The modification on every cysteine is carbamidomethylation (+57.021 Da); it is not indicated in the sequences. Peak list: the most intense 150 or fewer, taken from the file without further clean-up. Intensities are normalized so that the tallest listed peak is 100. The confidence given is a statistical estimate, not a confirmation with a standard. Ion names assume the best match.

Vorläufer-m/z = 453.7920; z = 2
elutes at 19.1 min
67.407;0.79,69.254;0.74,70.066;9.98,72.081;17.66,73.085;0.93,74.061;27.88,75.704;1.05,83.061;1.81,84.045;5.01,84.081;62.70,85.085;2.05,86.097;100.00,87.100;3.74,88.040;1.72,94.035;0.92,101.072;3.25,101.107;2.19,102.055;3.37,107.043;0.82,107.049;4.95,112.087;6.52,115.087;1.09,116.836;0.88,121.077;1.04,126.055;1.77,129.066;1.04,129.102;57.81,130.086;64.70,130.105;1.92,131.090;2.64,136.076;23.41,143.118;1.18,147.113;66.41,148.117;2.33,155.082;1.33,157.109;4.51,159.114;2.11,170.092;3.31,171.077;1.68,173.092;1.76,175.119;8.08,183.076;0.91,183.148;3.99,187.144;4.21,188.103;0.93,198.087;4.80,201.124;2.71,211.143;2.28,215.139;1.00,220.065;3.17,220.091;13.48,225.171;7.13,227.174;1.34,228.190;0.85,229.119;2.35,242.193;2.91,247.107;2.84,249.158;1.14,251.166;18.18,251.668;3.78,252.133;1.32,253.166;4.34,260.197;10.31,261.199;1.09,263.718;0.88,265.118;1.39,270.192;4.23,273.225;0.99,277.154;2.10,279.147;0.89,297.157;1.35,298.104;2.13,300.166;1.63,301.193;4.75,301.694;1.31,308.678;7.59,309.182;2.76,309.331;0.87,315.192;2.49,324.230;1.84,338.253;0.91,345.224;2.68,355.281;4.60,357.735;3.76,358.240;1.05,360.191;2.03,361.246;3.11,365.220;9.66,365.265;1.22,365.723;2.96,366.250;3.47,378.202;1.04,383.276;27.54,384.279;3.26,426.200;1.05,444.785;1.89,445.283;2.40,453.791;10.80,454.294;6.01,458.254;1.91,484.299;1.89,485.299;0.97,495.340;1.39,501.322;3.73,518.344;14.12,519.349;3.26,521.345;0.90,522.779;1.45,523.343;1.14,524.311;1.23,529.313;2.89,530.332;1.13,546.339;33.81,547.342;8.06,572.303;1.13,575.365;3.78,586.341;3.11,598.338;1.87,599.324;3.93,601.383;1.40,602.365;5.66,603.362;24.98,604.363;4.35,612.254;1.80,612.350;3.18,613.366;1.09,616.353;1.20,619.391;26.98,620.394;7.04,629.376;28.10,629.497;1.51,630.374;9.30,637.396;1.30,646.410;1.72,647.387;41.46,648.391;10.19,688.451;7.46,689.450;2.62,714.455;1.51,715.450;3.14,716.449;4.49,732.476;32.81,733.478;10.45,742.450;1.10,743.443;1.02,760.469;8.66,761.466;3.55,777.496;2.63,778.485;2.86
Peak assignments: 147.113 y1, 260.197 y2, 361.246 y3, 524.311 y4, 637.396 y5, 270.192 b2, 383.276 b3, 546.339 b4, 647.387 b5, 760.469 b6, 129.102 y1-H2O, 130.086 y1-NH3, 253.166 b2-NH3, 365.265 b3-H2O, 366.250 b3-NH3, 529.313 b4-NH3, 629.376 b5-H2O, 315.192 b5-H2O^2, 743.443 b6-NH3, 355.281 a3, 518.344 a4, 619.391 a5, 732.476 a6, 444.785 prec-H2O^2, 445.283 prec-NH3^2, 453.791 prec^2, 187.144 int(TL-CO), 215.139 int(TL), 227.174 int(IL), 247.107 int(YT-H2O), 249.158 int(LY-CO), 265.118 int(YT), 277.154 int(LY), 360.191 int(LYT-H2O), 378.202 int(LYT), 74.061 imm. T, 84.081 imm. K-NH3, 86.097 imm. L/I, 101.107 imm. K, 112.087 imm. R-NH3, 136.076 imm. Y, 85.085 imm. K-NH3+i, 87.100 imm. L/I+i, 130.105 y1-H2O+i, 131.090 y1-NH3+i, 148.117 y1+i, 261.199 y2+i, 384.279 b3+i, 454.294 prec^2+i, 519.349 a4+i, 547.342 b4+i, 620.394 a5+i, 630.374 b5-H2O+i, 648.391 b5+i, 733.478 a6+i, 761.466 b6+i
What it could be:
#1 RILYTLK | confident, 98%
Formula: C43H75N11O10
Monoisotopic mass: 905.5698 Da
Error: -0.4 ppm
Bond coverage: 5 of 6
Source protein: Serine/threonine protein kinase VPS15, putative (PF3D7_0823000, Q8IB64)
Residues: 81-87
Species: Plasmodium falciparum
Order not shown by the fragments: R1-I2

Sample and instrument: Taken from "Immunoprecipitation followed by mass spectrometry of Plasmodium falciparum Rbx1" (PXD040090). Organism(s): Plasmodium falciparum 3D7. Conditions of this sample: treatment: Myc-Trap immunoprecipitation; extract: anti-Myc immunoprecipitate eluate. Enzyme used for proteolysis: trypsin. MS instrument: Q Exactive HF | fragmentation: HCD.